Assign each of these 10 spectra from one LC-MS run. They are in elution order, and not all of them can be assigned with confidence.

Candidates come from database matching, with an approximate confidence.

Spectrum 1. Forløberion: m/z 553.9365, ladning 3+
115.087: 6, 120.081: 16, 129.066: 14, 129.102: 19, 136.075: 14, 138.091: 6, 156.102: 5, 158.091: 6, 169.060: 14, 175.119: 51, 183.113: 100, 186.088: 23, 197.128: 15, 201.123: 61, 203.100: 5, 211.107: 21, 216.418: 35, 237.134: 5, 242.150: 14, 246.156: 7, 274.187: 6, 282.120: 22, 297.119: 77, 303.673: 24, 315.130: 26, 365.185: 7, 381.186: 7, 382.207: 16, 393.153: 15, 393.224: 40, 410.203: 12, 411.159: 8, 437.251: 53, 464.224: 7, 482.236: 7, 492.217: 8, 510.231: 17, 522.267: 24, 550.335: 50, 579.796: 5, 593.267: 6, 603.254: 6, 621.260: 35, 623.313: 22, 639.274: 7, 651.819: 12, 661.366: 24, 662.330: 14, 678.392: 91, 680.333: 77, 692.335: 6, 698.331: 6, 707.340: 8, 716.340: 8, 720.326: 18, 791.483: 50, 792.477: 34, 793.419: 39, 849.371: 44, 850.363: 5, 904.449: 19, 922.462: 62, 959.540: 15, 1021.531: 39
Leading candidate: EVEGSHVEIGTEFAR (prob. 0.99)
Ion assignments: 175.119 y1 +R | 246.156 y2 +A | 393.224 y3 +F | 522.267 y4 +E | 623.313 y5 +T | 680.333 y6 +G | 793.419 y7 +I | 922.462 y8 +E | 1021.531 y9 +V | 579.796 y10(2+) +H | 651.819 y12(2+) +GS | 716.340 y13(2+) +E | 639.274 b6 | 158.091 y1-NH3 | 662.330 y6-H2O | 904.449 y8-H2O | 707.340 y13-H2O(2+) | 211.107 b2-H2O | 621.260 b6-H2O | 720.326 b7-H2O | 849.371 b8-H2O | 201.123 a2 | 237.134 internal-HV | 282.120 internal-GSH | 381.186 internal-GSHV | 411.159 internal-EGSH | 120.081 imm F

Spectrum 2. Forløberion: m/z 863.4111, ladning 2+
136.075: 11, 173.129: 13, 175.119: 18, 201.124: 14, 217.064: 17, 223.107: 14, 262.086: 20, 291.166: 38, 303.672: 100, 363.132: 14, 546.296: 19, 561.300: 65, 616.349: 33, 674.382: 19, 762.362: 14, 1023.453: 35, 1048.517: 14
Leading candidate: M[Oxidation]NTSEVM[Oxidation]NIIGNVSGK (prob. 0.90)
Ion assignments: 291.166 y3 +SGK | 561.300 y6 +GNV | 674.382 y7 +I | 262.086 b2 +M[Oxidation]N | 363.132 b3 +T

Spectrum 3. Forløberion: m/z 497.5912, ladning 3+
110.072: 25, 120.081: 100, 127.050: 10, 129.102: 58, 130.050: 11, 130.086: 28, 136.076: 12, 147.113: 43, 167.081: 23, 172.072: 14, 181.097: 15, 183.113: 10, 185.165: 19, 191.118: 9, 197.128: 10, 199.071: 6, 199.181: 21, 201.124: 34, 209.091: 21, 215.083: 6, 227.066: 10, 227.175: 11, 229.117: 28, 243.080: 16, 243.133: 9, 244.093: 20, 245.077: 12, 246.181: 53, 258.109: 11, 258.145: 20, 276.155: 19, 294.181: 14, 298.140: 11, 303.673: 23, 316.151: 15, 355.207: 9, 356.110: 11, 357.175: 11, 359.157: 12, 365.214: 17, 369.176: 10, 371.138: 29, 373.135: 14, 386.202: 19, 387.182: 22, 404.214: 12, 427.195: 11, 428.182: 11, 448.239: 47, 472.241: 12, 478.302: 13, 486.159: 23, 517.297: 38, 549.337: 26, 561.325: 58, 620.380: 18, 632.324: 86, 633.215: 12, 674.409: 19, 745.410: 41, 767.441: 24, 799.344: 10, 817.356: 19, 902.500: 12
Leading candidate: DKDLSEELLSDVK (prob. 0.99)
Ion assignments: 147.113 y1 +K | 246.181 y2 +V | 448.239 y4 +SD | 561.325 y5 +L | 674.409 y6 +L | 359.157 b3 +DKD | 472.241 b4 +L | 817.356 b7 +SEE | 129.102 y1-H2O | 130.086 y1-NH3 | 799.344 b7-H2O | 298.140 internal-DLS-H2O | 316.151 internal-DLS
Looks chimeric with: EMQDELLDLQEK [z=3] - 276.155 y2 | 404.214 y3 | 517.297 y4 | 632.324 y5 | 633.215 b5 | 745.410 y6

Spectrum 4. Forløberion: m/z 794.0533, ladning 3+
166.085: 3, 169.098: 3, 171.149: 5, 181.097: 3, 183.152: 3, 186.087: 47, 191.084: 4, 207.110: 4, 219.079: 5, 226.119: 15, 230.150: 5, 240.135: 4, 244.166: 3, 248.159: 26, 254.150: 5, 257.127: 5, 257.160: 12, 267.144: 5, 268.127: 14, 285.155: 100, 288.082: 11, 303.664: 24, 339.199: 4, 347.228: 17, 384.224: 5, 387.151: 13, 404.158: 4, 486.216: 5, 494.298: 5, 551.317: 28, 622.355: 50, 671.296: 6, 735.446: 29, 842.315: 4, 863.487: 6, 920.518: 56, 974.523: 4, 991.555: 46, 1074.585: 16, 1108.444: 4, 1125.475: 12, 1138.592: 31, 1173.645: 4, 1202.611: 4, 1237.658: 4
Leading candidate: NAVVDGDVDNGSVM[Oxidation]AGQIAGFVTK (prob. 0.99)
Ion assignments: 248.159 y2 +TK | 347.228 y3 +V | 494.298 y4 +F | 551.317 y5 +G | 622.355 y6 +A | 735.446 y7 +I | 863.487 y8 +Q | 920.518 y9 +G | 991.555 y10 +A | 1138.592 y11 +M[Oxidation] | 1237.658 y12 +V | 186.087 b2 +NA | 285.155 b3 +V | 384.224 b4 +V | 671.296 b7 +DGD | 230.150 y2-H2O | 974.523 y10-NH3 | 1074.585 y11-CH4SO | 267.144 b3-H2O | 268.127 b3-NH3 | 1125.475 b12-H2O | 257.160 a3 | 191.084 internal-M[Oxidation]A-CO | 219.079 internal-M[Oxidation]A | 288.082 internal-DGD | 387.151 internal-VDGD | 404.158 internal-M[Oxidation]AGQ

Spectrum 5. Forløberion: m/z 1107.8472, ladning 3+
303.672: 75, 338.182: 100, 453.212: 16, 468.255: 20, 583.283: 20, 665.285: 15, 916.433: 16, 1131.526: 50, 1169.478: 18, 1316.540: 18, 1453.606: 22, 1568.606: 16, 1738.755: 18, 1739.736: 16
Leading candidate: RVPDDAYVTNPNQLGIDHFEFNNPDDYR (prob. 0.90)
Ion assignments: 338.182 y2 +YR | 453.212 y3 +D | 665.285 y5 +PD | 1169.478 y9 | 1316.540 y10 +F | 1453.606 y11 +H | 1738.755 y14 +GID | 468.255 b4 | 583.283 b5 +D | 1131.526 b10

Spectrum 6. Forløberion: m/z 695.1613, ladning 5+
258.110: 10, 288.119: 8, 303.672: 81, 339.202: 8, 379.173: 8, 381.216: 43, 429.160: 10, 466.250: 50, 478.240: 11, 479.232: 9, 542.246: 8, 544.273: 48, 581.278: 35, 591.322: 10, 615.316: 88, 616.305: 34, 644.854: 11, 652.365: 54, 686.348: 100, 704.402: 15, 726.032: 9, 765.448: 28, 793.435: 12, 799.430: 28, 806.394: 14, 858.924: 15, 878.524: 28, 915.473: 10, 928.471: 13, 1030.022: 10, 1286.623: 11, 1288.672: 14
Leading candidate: DIPGSHVLIKDNLNPSDEIKTDAAELAAYFSK (prob. 0.60); else something else (prob. 0.40)
Ion assignments: 381.216 y3 +FSK | 544.273 y4 +Y | 615.316 y5 +A | 686.348 y6 +A | 799.430 y7 +L | 928.471 y8 +E | 1286.623 y12 | 258.110 internal-DAA | 288.119 internal-TDA | 379.173 internal-PGSH | 429.160 internal-PSDE | 478.240 internal-PGSHV | 542.246 internal-PSDEI | 591.322 internal-PGSHVL

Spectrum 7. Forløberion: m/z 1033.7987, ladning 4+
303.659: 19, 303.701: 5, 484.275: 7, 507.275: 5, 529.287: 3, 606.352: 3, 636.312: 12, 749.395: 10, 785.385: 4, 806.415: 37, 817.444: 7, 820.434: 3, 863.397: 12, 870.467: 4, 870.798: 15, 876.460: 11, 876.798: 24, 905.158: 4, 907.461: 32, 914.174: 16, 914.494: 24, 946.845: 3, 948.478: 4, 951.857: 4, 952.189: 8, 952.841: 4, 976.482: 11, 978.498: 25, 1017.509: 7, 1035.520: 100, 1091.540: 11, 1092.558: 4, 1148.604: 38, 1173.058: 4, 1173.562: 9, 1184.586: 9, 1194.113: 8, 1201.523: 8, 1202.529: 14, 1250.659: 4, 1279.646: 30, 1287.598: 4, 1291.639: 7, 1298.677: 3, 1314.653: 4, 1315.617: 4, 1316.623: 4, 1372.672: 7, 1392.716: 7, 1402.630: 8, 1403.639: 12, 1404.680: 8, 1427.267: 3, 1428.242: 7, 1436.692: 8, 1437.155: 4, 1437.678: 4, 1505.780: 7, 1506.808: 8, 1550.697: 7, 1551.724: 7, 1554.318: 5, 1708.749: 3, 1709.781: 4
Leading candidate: QIIEFGNPKPLLATEIPEREHVDLIMLGATGLNAFER (prob. 0.90)
Ion assignments: 636.312 y5 | 749.395 y6 +L | 806.415 y7 +G | 907.461 y8 +T | 978.498 y9 +A | 1035.520 y10 +G | 1148.604 y11 +L | 1279.646 y12 +M | 1392.716 y13 +I | 1184.586 y21(2+) | 484.275 b4 | 876.460 b23(3+) | 914.174 b24(3+) +L | 1427.267 b25(2+) +I | 951.857 b25(3+) | 1017.509 y10-H2O | 785.385 b7-NH3 | 817.444 b15-H2O(2+) | 876.798 b23(3+) M+1 | 952.189 b25(3+) M+1

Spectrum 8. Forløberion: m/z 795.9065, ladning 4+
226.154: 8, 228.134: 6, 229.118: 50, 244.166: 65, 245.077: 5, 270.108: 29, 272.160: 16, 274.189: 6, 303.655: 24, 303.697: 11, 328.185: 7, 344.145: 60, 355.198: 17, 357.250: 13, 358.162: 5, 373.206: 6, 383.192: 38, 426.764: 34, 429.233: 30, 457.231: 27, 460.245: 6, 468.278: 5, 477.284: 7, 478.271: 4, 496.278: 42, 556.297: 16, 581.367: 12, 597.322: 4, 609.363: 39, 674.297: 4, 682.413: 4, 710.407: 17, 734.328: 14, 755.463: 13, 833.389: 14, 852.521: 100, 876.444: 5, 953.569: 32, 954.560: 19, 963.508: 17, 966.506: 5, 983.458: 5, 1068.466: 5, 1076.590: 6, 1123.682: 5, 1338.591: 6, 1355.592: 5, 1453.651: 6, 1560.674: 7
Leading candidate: VEDIVFDGGFADKTEAESFGITPGDIIIPK (prob. 0.90)
Ion assignments: 244.166 y2 +PK | 357.250 y3 +I | 755.463 y7 | 852.521 y8 +P | 426.764 y8(2+) | 953.569 y9 +T | 477.284 y9(2+) | 1123.682 y11 +GI | 229.118 b2 +VE | 344.145 b3 +D | 457.231 b4 +I | 556.297 b5 +V | 226.154 y2-H2O | 468.278 y9-H2O(2+) | 429.233 a4 | 245.077 internal-ED | 270.108 internal-PGD | 272.160 internal-GIT | 328.185 internal-DIV | 358.162 internal-EDI | 383.192 internal-PGDI | 496.278 internal-PGDII | 609.363 internal-PGDIII

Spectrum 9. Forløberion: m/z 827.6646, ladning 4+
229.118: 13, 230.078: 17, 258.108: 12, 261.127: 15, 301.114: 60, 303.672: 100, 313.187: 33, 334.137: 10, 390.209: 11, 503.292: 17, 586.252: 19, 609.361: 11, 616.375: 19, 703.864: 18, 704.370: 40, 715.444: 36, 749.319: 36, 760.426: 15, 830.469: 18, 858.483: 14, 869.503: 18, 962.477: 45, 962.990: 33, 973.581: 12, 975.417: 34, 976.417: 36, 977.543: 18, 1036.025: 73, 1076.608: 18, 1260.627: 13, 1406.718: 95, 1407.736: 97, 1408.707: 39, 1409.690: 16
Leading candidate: IM[Oxidation]MIDEPEMLDAAIAQLPASLYEHYTVVK (prob. 0.55); else IMM[Oxidation]IDEPEMLDAAIAQLPASLYEHYTVVK (prob. 0.05); else something else (prob. 0.40)
Ion assignments for the first candidate: 609.361 y5 | 1406.718 y12 | 703.864 y12(2+) | 760.426 y13(2+) +L | 261.127 b2 +IM[Oxidation] | 749.319 b6 | 975.417 b8 +PE | 258.108 internal-DAA | 313.187 internal-IAQ | 586.252 internal-PEMLD | 976.417 b8 M+1

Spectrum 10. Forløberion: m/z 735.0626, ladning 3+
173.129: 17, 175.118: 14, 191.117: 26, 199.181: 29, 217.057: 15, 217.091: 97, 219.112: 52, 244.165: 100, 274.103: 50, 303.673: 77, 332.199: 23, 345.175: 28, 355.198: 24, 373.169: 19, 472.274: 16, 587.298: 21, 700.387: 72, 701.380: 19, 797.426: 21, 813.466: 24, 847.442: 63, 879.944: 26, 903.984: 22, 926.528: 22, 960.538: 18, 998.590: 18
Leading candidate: ASDVLANLTGYTALILDVEPK (prob. 0.90)
Ion assignments: 244.165 y2 +PK | 472.274 y4 +VE | 587.298 y5 +D | 700.387 y6 +L | 813.466 y7 +I | 274.103 b3 +ASD | 373.169 b4 +V | 355.198 y3-H2O | 701.380 y13-H2O(2+) | 345.175 a4

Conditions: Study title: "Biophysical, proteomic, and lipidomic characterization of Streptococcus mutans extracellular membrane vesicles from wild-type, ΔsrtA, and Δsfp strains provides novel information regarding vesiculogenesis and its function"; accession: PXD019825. Sample organism: Streptococcus mutans serotype C. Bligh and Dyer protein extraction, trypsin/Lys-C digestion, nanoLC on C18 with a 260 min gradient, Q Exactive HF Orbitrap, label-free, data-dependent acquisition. Sample details: material: cytoplasmic membrane; medium: Terleckyj defined medium; genotype: wild type. Enzyme: trypsin. Source instrument: Q Exactive HF.